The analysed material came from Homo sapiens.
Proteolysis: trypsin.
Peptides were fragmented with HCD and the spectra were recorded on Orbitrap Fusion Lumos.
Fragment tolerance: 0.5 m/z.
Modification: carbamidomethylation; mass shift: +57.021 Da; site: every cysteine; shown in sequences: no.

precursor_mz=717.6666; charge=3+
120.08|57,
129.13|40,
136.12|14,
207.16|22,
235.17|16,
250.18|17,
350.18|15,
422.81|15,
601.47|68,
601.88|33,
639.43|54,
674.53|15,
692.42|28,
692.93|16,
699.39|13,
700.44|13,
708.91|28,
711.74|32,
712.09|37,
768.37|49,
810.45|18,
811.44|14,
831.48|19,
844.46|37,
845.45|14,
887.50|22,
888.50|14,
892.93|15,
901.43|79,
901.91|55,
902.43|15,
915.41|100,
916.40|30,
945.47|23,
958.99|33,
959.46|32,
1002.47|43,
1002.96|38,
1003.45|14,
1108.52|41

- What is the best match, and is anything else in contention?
  FSDPERVNYKFESGTCSK
Estimated confidence: 99%
Close rivals: none in contention

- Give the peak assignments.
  [(639.43, "y6+"), (768.37, "y7+"), (915.41, "y8+"), (901.43, "y15++"), (601.47, "y15+++"), (958.99, "y16++"), (1002.47, "y17++"), (235.17, "b2+"), (350.18, "b3+"), (831.48, "b7+"), (945.47, "b8+"), (1108.52, "b9+"), (692.42, "b11++"), (129.13, "y1-H2O+"), (207.16, "a2+"), (892.93, "y15-NH3++ or y15-H2O++"), (712.09, "p-H2O+++"), (120.08, "immonium F"), (136.12, "immonium Y"), (916.40, "y8+ iso1")]

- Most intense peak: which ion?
  The identity of the m/z 915.41 peak is y8+: the last 8 residues (FESGTCSK), charge 1+.

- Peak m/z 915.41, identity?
  Identity of m/z 915.41: y8+ - the last 8 residues (FESGTCSK), charge 1+.

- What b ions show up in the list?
  b2, b3, b7, b8, b9 and b11.